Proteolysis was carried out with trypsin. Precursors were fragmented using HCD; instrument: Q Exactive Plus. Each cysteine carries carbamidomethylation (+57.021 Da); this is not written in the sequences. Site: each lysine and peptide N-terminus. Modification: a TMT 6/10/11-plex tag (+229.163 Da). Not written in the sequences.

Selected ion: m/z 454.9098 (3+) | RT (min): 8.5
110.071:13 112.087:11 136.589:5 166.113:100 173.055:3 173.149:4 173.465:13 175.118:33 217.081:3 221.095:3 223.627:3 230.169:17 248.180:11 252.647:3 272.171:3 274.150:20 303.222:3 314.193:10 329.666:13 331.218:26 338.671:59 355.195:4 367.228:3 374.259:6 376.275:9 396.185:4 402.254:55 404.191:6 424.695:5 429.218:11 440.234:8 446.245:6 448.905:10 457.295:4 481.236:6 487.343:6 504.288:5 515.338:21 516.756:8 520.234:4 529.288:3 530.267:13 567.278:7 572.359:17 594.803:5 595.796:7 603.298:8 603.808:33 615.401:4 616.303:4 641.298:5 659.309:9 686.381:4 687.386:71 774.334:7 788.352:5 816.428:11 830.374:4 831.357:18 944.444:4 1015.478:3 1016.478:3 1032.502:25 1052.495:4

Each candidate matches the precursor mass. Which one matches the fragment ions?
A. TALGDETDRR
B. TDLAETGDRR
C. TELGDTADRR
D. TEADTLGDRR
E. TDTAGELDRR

The answer is A, TALGDETDRR. b and y ions matched in the spectrum: 18 for A, 8 for B, 8 for C, 8 for D and 9 for E.

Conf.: near certain
Fragment ions: 112.087 -> immonium R-NH3; 166.113 -> y(2)(2+); 173.055 -> GD internal; 175.118 -> y(1); 217.081 -> TD internal; 223.627 -> y(3)(2+); 230.169 -> tag ion; 274.150 -> y(4)(2+); 303.222 -> a(1); 314.193 -> y(2)-NH3; 329.666 -> y(5)-H2O(2+); 331.218 -> b(1); 338.671 -> y(5)(2+); 374.259 -> a(2); 396.185 -> y(6)(2+); 402.254 -> b(2); 424.695 -> y(7)(2+); 429.218 -> y(3)-NH3; 446.245 -> y(3); 448.905 -> precursor-H2O(3+); 481.236 -> y(8)(2+); 487.343 -> a(3); 515.338 -> b(3); 516.756 -> y(9)(2+); 529.288 -> y(4)-H2O; 530.267 -> y(4)-NH3; 572.359 -> b(4); 594.803 -> b(9)(2+); 659.309 -> y(5)-NH3; 687.386 -> b(5); 774.334 -> y(6)-NH3; 816.428 -> b(6); 830.374 -> y(7)-H2O; 831.357 -> y(7)-NH3; 944.444 -> y(8)-NH3; 1015.478 -> y(9)-NH3; 1016.478 -> y(9)-NH3 M+1; 1032.502 -> b(8)